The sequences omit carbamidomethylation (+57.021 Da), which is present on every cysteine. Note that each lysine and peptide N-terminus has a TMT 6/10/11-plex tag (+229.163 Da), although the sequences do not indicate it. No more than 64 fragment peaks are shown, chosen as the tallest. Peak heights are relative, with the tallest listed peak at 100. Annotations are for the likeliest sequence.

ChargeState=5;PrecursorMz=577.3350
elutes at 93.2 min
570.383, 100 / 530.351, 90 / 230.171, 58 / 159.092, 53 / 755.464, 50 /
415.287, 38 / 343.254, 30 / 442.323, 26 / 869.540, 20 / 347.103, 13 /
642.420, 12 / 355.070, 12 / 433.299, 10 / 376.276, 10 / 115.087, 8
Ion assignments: 159.092: imm W; 230.171: whole tag; 343.254: b1; 347.103: CGE internal; 376.276: y1; 415.287: y2-H2O; 433.299: y2; 442.323: b2; 530.351: y3; 570.383: b3; 755.464: y5; 869.540: b5
Peptide matches:
* LVQWIVSQCGEAIGKPQPGK: 90%
Modified residues: only the fixed ones | Molecular formula: C122[13C]12H219N30[15N]3O34S | Calculated mass: 2881.6457 Da | Error: -2.4 ppm | Share of listed intensity explained: 94%

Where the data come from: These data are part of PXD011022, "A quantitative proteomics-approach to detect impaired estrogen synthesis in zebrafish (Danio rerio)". The sample was sourced from Danio rerio. Protease: trypsin. Measurements were performed with Q Exactive as the instrument.